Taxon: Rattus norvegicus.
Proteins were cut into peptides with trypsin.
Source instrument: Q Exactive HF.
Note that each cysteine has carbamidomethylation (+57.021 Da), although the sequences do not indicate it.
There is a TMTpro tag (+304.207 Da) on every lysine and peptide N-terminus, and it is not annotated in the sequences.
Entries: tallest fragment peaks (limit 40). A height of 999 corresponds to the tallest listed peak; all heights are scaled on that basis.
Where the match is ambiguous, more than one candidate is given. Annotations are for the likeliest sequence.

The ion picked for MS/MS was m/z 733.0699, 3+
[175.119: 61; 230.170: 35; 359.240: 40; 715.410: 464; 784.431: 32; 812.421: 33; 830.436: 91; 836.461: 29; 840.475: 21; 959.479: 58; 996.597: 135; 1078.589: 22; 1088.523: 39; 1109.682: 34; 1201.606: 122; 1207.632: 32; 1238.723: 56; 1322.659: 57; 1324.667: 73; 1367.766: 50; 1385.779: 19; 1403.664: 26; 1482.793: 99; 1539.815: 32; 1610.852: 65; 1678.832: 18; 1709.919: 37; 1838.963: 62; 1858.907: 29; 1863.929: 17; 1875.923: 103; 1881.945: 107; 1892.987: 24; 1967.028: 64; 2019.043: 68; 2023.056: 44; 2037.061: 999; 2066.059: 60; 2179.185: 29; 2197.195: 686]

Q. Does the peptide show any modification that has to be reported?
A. Yes. Reportable: deamidation on N8.

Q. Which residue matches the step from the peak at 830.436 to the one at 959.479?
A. Difference 129.043, in line with glutamate (E) (residue mass 129.043).

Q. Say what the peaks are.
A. y1 +R (175.119) | y3 +IA (359.240) | y7 (715.410) | y8 +N[+0.9840] (830.436) | y9 +E (959.479) | y10 +E (1088.523) | y11 +I (1201.606) | y13 +SD (1403.664) | b4 (996.597) | b5 +I (1109.682) | b6 +E (1238.723) | b7 +E (1367.766) | b8 +N[+0.9840] (1482.793) | b9 +G (1539.815) | b10 +A (1610.852) | b11 +V (1709.919) | b12 +E (1838.963) | y8-18 (812.421) | precursor (2197.195)

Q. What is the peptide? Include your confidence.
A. GKSDIEEN[+0.9840]GAVEIAR [99%]

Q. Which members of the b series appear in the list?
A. b4, b5, b6, b7, b8, b9, b10, b11 and b12.

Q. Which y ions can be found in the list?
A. y1, y3, y7, y8, y9, y10, y11 and y13.